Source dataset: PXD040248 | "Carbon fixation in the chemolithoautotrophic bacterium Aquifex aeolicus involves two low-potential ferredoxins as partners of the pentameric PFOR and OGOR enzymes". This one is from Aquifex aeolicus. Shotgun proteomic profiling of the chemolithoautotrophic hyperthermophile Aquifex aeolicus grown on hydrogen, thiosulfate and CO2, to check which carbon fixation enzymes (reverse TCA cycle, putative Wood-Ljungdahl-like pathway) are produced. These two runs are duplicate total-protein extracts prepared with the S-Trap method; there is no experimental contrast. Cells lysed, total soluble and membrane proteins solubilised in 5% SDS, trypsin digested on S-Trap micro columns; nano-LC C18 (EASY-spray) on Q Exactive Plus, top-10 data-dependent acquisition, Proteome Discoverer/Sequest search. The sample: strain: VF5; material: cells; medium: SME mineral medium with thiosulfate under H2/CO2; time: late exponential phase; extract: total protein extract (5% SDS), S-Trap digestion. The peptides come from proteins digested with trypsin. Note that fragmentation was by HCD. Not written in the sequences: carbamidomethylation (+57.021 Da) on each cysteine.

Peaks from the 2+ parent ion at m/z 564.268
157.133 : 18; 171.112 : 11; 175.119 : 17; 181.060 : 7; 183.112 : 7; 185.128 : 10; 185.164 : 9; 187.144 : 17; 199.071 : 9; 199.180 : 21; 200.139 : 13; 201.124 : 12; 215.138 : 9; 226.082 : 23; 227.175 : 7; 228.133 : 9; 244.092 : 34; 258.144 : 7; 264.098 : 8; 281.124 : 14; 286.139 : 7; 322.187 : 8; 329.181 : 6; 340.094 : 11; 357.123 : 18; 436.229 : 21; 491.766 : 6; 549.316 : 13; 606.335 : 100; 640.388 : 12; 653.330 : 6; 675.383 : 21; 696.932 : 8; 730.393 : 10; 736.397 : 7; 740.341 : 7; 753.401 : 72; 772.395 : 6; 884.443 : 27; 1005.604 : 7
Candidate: ENMFGINFR [99%]
Formula: C50H74N14O14S; Explained intensity: 58%; Backbone bonds with an ion: 7 of 8; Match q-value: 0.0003; Protein: Oxygen-independent coproporphyrinogen III oxidase (hemN, O67886); Position in protein: 389-397; Neutral mass: 1126.521 Da; Stretches of unproven order: E1-N2
Peak identities: 171.11 -> int. GI, 175.12 -> y1, 200.14 -> int. IN-CO, 226.08 -> b2-H2O, 228.13 -> int. IN, 244.09 -> b2, 322.19 -> y2, 357.12 -> b3-H2O, 436.23 -> y3, 549.32 -> y4, 606.34 -> y5, 753.40 -> y6, 884.44 -> y7